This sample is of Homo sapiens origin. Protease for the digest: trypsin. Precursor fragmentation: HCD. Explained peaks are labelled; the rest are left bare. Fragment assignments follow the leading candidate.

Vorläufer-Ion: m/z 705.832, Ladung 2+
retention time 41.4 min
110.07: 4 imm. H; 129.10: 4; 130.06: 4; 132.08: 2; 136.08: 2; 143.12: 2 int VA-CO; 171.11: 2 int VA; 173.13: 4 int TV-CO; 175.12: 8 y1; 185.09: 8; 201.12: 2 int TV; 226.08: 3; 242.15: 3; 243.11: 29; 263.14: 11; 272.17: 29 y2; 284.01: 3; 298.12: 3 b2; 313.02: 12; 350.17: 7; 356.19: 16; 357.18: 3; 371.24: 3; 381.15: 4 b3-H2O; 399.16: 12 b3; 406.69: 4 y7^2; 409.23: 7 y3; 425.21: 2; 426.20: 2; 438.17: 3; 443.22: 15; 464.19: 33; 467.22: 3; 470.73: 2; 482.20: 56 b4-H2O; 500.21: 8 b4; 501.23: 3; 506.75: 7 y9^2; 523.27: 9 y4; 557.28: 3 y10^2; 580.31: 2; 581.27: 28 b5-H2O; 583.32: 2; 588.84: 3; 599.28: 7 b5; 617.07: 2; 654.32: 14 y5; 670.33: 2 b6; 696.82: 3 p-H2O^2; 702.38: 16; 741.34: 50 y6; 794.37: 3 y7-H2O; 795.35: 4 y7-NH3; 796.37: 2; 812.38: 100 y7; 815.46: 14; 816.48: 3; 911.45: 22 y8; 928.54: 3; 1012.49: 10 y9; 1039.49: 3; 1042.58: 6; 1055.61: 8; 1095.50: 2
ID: (pyro)-QWTTVASMNHPR [0.99]
Modified residues: cyclisation to pyroglutamate on the N-terminus
Chemical formula: C61H91N19O18S
Theoretical neutral mass: 1409.6510 Da
Protein's organism: Homo sapiens
Neutral mass: 1409.649 Da
Residues whose order the peaks leave open: Q1-W2